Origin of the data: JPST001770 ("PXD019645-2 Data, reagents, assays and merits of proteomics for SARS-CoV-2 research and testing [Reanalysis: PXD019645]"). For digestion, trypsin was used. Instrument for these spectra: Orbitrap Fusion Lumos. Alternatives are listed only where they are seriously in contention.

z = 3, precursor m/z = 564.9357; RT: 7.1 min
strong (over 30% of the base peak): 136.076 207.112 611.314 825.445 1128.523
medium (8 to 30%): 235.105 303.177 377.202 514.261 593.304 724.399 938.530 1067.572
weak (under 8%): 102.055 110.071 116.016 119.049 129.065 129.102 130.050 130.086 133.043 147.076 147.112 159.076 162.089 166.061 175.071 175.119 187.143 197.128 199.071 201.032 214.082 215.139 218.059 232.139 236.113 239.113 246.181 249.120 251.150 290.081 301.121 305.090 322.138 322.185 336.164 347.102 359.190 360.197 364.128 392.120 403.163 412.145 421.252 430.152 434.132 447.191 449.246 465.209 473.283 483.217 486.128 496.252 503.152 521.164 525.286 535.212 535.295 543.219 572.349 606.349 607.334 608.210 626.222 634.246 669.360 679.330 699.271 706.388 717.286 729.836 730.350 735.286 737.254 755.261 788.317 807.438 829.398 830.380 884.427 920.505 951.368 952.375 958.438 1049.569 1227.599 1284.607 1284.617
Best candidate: YASSGC(cam)EITLPHTEK
Posterior probability: 99%
Alternatives: none in contention
Modifications: carbamidomethylation on C6 | Monoisotopic mass: 1691.7825 Da | Explained intensity: 75% | Precursor neutral mass: 1691.785 Da
Fragment annotation: 147.112 [y1], 377.202 [y3], 514.261 [y4], 611.314 [y5], 724.399 [y6], 825.445 [y7], 938.530 [y8], 1067.572 [y9], 1227.599 [y10], 1284.617 [y11], 235.105 [b2], 322.138 [b3], 626.222 [b6], 755.261 [b7], 129.102 [y1-H2O], 130.086 [y1-NH3], 359.190 [y3-H2O], 496.252 [y4-H2O], 249.120 [y4-NH3++], 593.304 [y5-H2O], 706.388 [y6-H2O], 807.438 [y7-H2O], 1049.569 [y9-H2O], 525.286 [y9-H2O++], 608.210 [b6-H2O], 737.254 [b7-H2O], 207.112 [a2], 147.076 [internal SS-CO], 159.076 [internal AS], 175.071 [internal SS], 187.143 [internal IT-CO], 197.128 [internal IT-H2O], 215.139 [internal IT], 218.059 [internal GC(cam)], 239.113 [internal HT], 290.081 [internal C(cam)E], 305.090 [internal SGC(cam)], 336.164 [internal PHT], 347.102 [internal GC(cam)E], 392.120 [internal SSGC(cam)], 403.163 [internal C(cam)EI], 434.132 [internal SGC(cam)E], 449.246 [internal TLPH], 465.209 [internal PHTE], 102.055 [imm. E], 110.071 [imm. H], 133.043 [imm. C(cam)], 136.076 [imm. Y]